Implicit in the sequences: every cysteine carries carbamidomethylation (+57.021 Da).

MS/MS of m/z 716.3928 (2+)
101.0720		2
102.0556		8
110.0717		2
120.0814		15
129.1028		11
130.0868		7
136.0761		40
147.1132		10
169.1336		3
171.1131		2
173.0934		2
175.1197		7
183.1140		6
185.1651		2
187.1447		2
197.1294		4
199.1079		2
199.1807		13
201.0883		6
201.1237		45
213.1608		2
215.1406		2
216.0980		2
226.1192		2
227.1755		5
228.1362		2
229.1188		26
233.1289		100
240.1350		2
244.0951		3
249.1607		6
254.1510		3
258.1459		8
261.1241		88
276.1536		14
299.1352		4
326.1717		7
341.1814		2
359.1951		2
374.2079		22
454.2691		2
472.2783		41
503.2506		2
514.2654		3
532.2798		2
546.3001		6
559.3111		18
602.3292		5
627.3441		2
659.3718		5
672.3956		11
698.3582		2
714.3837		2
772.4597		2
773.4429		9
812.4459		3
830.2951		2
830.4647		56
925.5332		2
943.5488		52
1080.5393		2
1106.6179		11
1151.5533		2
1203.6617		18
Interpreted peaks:
| m/z | ion |
|---|---|
| 102.0556 | immonium E |
| 129.1028 | y1-H2O |
| 130.0868 | y1-NH3 |
| 136.0761 | immonium Y |
| 147.1132 | y1 |
| 169.1336 | int. PV-CO |
| 171.1131 | int. LG |
| 187.1447 | int. TL-CO |
| 197.1294 | int. PV |
| 201.1237 | a2 |
| 215.1406 | int. TL |
| 229.1188 | b2 |
| 233.1289 | int. PY-CO |
| 258.1459 | y2-H2O |
| 261.1241 | int. PY |
| 276.1536 | y2 |
| 326.1717 | b3 |
| 359.1951 | int. GTLS |
| 374.2079 | int. PYL |
| 454.2691 | y4-H2O |
| 472.2783 | y4 |
| 503.2506 | int. EPYL |
| 532.2798 | int. PYLGT |
| 559.3111 | y5 |
| 672.3956 | y6 |
| 773.4429 | y7 |
| 830.4647 | y8 |
| 925.5332 | y9-H2O |
| 943.5488 | y9 |
| 1106.6179 | y10 |
| 1203.6617 | y11 |
Hits:
#1 VEPYLGTLSPVEK (0.99)
Modifications: none; Elemental formula: C66H106N14O21; Monoisotopic mass: 1430.7657 Da; Precursor error: +3.7 ppm; Intensity explained: 83%; Cleavages seen: 10 of 12; Protein match: Signal recognition particle subunit SRP72 (SMACR_07024, A0A8S9A1F2); Residues: 522-534; Residues whose order the peaks leave open: V1-E2, P10-V11

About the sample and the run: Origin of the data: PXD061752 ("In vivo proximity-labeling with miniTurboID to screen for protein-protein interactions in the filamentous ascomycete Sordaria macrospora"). In terms of species, the sample is from Sordaria macrospora. Sample conditions: material: mycelium, biotin affinity-enriched proteins; medium: Biomalt maize medium. Digested with trypsin. The measurements were made on Q Exactive HF. Peaks come from MaxQuant's processed lists, in which most multiply charged fragments are given as 1+.